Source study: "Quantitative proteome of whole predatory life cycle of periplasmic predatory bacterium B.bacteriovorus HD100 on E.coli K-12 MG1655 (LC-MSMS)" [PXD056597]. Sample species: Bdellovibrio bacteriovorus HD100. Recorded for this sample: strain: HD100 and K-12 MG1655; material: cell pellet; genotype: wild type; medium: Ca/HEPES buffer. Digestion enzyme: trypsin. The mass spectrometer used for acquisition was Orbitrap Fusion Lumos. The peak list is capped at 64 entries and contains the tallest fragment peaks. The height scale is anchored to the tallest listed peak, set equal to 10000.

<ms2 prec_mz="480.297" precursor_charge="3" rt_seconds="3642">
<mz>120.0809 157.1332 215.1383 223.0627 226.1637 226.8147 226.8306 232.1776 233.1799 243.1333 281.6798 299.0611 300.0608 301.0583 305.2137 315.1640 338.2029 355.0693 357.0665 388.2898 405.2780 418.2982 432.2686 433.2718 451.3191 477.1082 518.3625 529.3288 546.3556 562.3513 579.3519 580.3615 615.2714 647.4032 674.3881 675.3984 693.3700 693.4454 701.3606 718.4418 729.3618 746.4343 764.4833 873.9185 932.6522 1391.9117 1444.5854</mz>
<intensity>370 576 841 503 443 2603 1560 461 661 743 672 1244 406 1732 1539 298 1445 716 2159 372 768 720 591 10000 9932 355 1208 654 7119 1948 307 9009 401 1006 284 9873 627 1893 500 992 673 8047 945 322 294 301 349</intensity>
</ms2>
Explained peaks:
  451.3191 y1
  226.1637 y1^2
  580.3615 y2
  693.4454 y3
  764.4833 y4
  433.2718 b1
  546.3556 b2
  675.3984 b3
  746.4343 b4
  562.3513 y2-H2O
  281.6798 y2-H2O^2
  529.3288 b2-NH3
  405.2780 a1
  518.3625 a2
  647.4032 a3
  718.4418 a4
  215.1383 internal-LE-CO
  243.1333 internal-LE
  305.2137 intact tag
Matches:
- (tmtpro)-QLEALEK(tmtpro), probability 0.90
- (tmtpro)-QIEAIEK(tmtpro), probability 0.05
Mass alone cannot separate the I and L versions.
Modified residues: a TMTpro tag on the N-terminus and a TMTpro tag on K7
Chemical formula: C52[13C]14H113N11[15N]4O19
Calculated monoisotopic mass: 1437.8688 Da
Matched intensity: 76%
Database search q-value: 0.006
From protein: Uncharacterized protein (Bd1789, Q6MM55)
Precursor neutral mass: 1437.869 Da